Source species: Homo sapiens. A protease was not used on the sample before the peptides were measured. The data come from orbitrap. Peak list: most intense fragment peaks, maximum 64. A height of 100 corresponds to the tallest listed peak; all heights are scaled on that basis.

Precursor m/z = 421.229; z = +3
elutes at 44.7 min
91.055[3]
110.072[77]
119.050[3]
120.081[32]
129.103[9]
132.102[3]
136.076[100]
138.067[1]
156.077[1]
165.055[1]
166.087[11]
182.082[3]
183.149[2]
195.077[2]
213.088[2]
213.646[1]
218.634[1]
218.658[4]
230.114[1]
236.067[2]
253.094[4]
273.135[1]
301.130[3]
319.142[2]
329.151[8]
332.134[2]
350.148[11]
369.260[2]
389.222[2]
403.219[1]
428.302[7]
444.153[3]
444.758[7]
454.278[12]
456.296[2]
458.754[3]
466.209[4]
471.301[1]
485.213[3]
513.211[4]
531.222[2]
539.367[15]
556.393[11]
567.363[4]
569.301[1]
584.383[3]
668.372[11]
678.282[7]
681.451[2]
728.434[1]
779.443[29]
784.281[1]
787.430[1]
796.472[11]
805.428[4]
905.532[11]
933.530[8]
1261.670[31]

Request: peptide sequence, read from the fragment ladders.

For precursor m/z 421.229 and charge 3+: neutral mass 1260.665 Da.

y series, reading in from the C-terminus, initial value water plus a proton (19.018):
y1 166.087: +147.069 = F
y2 329.151: +163.064 = Y
y3 466.209: +137.058 = H
y5 678.282: +212.073 = a gap consistent with D + P
Whole peptide (MH+) minus the last y ion: 583.39 = a stretch that the mass alone does not identify

b series, N-terminal residue first, counted from a proton (1.007):
b ion 471.301: +470.294 = a stretch that the mass alone does not identify
b ion 584.383: +113.082 = L/I
b ion 681.451: +97.068 = P
b ion 796.472: +115.021 = D
b ion 933.530: +137.058 = H
Subtracting water and the last b ion from MH+: 310.13 = a gap consistent with F + Y

Partial sequence: [gap 470.294]LPDHYF. I and L are not distinguished.

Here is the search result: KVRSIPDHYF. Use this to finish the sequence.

KVRS weighs 470.297, for the gap of 470.294.
The whole peptide comes to 1260.662 Da, against 1260.665 measured.

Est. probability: 99%
Identified fragments:
166.087: y1
329.151: y2
466.209: y3
678.282: y5
471.301: b4
584.383: b5
681.451: b6
796.472: b7
933.530: b8
454.278: b4-NH3
567.363: b5-NH3
779.443: b7-NH3
458.754: b8-NH3++
556.393: a5
905.532: a8
1261.670: prec
213.088: int. PD
253.094: int. DH
273.135: int. HY-CO
301.130: int. HY
350.148: int. PDH
456.296: int. VRSI
513.211: int. PDHY
110.072: imm. H
120.081: imm. F
136.076: imm. Y